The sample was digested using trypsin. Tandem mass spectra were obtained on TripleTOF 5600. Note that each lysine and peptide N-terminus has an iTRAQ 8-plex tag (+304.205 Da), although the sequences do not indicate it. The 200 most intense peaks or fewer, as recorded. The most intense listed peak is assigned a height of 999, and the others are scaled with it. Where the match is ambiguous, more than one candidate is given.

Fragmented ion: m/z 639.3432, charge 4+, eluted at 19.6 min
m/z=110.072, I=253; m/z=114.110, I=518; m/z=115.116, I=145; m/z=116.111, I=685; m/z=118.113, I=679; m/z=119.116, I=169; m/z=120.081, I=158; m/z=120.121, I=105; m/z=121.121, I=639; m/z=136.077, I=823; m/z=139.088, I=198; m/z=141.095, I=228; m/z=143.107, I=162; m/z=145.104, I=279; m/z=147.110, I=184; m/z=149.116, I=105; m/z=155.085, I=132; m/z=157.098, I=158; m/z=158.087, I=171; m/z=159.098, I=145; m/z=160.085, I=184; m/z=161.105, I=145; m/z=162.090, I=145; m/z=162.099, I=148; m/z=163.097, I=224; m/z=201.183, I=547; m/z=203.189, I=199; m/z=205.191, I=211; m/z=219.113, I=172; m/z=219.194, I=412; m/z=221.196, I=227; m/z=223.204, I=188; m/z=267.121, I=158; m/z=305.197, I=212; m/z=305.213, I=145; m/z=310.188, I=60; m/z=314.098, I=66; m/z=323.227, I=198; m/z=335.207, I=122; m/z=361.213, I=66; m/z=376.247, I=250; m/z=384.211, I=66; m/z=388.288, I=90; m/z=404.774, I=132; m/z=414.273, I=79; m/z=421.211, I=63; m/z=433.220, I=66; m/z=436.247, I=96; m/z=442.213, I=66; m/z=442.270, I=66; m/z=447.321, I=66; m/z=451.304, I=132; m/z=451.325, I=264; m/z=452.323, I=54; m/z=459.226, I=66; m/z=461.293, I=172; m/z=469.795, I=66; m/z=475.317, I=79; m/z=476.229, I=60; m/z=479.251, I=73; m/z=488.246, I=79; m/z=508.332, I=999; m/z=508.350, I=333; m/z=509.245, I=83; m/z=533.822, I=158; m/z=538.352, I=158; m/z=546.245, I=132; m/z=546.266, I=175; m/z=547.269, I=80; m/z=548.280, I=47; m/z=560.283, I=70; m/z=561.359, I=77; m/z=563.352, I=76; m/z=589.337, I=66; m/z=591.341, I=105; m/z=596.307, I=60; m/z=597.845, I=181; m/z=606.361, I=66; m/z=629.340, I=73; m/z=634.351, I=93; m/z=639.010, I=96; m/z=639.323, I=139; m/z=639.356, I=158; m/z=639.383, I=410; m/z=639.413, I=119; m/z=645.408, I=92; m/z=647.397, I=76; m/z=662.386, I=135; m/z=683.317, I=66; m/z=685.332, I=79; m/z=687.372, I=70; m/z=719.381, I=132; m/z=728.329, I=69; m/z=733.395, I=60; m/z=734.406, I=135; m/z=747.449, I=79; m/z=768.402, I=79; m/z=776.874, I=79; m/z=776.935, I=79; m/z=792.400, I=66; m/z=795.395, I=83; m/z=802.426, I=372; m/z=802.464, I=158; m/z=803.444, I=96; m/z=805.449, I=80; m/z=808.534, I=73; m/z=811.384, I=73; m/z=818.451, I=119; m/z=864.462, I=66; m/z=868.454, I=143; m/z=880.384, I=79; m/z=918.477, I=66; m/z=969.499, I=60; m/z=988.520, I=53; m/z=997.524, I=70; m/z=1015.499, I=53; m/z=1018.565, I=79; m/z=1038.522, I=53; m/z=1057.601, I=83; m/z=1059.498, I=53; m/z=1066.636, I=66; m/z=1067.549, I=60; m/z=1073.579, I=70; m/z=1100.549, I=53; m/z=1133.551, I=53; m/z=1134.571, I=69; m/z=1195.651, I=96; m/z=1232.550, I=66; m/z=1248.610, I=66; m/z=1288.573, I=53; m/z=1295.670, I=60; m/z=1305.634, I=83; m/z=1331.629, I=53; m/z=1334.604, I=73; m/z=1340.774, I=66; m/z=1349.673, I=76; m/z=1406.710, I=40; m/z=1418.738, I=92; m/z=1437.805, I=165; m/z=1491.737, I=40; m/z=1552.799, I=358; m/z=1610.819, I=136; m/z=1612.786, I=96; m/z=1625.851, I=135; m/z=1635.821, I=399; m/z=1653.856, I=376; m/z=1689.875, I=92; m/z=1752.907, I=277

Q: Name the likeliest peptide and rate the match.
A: AKEEQQDDTVYMGK
Estimated probability: 99%
Runners-up: -

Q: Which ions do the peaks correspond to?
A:
tag reporter: 114.11
tag reporter: 115.12
tag reporter: 116.11
tag reporter: 118.11
tag reporter: 119.12
tag reporter: 120.12
tag reporter: 121.12
Imm-Y: 136.08
cleaved tag: 305.21
b(1): 376.25
b(2)++: 404.77
y(1): 451.33
y(2): 508.33
b(4)++: 533.82
b(5)-NH3++: 589.34
b(5)++: 597.85
b(7)++: 719.38
b(8)-NH3++: 768.40
y(4): 802.43
b(2): 808.53
b(10)-NH3++: 868.45
b(12)-NH3++: 1015.50
b(4): 1066.64
y(7)-NH3: 1100.55
b(7): 1437.81
b(8): 1552.80
a(9): 1625.85
b(9)-H2O: 1635.82
b(9): 1653.86
b(10): 1752.91

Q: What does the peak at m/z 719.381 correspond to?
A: The ion b(7)++ accounts for m/z 719.381: the first 7 residues (AKEEQQD), charge 2+.

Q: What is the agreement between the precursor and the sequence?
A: The calculated m/z comes out at 639.3451, for an error of -3.0 ppm.

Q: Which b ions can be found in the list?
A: b1, b2, b4, b5, b7, b8, b9 and b10.

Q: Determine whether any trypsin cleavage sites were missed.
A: The count is 1, after K2.